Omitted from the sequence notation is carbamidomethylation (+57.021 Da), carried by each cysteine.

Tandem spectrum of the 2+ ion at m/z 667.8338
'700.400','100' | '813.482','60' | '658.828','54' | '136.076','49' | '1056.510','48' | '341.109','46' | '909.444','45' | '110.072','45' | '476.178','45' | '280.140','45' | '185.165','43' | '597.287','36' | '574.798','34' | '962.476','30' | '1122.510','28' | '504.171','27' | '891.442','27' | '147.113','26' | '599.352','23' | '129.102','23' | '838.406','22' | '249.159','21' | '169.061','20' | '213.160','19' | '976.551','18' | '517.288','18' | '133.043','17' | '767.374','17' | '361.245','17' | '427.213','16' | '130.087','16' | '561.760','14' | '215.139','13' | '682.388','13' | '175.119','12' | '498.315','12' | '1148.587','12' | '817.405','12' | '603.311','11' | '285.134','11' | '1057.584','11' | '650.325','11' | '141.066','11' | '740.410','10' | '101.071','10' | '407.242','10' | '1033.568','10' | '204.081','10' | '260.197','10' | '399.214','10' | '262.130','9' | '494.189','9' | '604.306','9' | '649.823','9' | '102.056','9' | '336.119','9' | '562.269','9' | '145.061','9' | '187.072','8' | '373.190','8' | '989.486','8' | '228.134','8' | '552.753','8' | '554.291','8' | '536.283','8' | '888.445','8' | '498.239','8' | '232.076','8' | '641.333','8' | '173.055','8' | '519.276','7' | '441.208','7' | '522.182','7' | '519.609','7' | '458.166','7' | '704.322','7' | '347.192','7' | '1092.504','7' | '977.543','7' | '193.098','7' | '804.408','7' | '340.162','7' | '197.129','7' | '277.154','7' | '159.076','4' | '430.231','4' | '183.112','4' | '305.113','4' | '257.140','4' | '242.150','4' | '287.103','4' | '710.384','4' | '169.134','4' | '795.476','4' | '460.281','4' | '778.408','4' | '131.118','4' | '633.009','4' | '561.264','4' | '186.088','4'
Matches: {"VLCASSQELAEK": "99%"}
Elemental formula: C55H95N15O21S
Share of listed intensity explained: 22%
Cleavages seen: 7 of 11
Order not shown by the fragments: V1-L2, S6-E8, A10-E11
Fragment matches:
101.071: Imm-Q
102.056: Imm-E
129.102: y1-H2O
130.087: y1-NH3
133.043: Imm-C(cam)
147.113: y1
185.165: a2
213.160: b2
347.192: y3
373.190: b3
460.281: y4
552.753: y10-H2O^2+
561.760: y10^2+
658.828: precursor-H2O^2+
804.408: y7
891.442: y8
962.476: y9
1122.510: y10
Likely co-fragmented peptide: AAHFAAYAEAASR, charge 2, m/z 668.33; its peaks: y1 175.119, b3 280.140, y6 604.306, y8 838.406, y9 909.444, y10 1056.510

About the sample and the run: The sample material stems from Psylliodes chrysocephalus. Conditions of this sample: material: whole body, adult females (pool of 4). The digestion used trypsin. Acquisition details: instrument Q Exactive, fragmentation HCD.